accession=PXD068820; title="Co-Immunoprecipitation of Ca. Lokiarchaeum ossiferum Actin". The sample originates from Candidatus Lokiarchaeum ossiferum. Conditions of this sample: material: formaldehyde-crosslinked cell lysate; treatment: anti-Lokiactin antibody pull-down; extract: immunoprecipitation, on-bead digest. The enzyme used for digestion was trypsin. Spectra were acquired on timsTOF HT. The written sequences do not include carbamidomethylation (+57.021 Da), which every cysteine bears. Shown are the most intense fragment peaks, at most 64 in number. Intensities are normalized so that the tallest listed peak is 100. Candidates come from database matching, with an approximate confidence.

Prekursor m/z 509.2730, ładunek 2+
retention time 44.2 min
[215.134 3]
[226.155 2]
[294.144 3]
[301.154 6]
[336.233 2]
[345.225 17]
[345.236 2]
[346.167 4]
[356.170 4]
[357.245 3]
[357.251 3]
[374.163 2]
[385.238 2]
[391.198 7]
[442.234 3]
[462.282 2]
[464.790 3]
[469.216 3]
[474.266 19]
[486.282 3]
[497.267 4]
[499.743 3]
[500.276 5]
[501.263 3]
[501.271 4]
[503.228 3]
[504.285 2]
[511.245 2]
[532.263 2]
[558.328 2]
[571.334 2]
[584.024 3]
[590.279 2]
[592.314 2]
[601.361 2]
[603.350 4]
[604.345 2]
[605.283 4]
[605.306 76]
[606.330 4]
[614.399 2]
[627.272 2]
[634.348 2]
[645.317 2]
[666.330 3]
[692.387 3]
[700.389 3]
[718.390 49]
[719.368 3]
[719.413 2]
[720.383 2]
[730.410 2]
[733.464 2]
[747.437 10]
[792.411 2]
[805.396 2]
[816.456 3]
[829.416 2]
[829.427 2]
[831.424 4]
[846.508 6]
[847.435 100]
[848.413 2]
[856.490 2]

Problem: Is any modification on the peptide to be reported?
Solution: No modifications to list.

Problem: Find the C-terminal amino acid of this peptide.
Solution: Arginine, i.e. R.

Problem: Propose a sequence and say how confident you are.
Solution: GIEIMEGLR, 99%

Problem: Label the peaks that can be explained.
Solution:
m/z 847.44: y7+
m/z 605.31: y5+
m/z 718.39: y6+
m/z 474.27: y4+
m/z 345.23: y3+
m/z 829.43: y7-H2O+

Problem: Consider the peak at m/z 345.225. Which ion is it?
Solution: m/z 345.225: y3+, the last 3 residues (GLR), charge 1+.

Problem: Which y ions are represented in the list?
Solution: y3, y4, y5, y6 and y7.

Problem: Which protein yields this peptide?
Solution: L-lysine 2,3-aminomutase (NEF87_002590, A0ABY6HS13), residues 309 to 317.

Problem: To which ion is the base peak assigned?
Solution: m/z 847.435 is labelled y7+, which refers to the last 7 residues (EIMEGLR), charge 1+.